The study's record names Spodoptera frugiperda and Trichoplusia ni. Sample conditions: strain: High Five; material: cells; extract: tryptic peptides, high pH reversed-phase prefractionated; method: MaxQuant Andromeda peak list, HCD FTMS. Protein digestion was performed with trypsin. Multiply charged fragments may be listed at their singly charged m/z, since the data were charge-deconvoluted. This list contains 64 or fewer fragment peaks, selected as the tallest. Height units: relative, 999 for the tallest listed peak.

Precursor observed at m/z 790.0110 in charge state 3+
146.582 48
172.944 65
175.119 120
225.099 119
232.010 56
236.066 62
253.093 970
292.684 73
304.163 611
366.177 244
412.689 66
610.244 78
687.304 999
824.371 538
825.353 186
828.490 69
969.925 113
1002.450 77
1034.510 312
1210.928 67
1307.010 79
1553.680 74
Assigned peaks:
ion	m/z
y1 +R	175.119
y2 +E	304.163
y6	687.304
y7 +H	824.371
y7++	412.689
y9 +PL	1034.510
y14	1553.680
b2 +DH	253.093
b3 +I	366.177
a2	225.099
Top hit: DHINM[Oxidation]MGFSGNNPLHGPNDER
Conf.: 0.45
Not ruled out: DHINMM[Oxidation]GFSGNNPLHGPNDER (prob. 0.45)
Positional isomers that this scan does not fully resolve.
Source protein: Purine nucleoside phosphorylase (LOC113496055, A0A7E5VS26)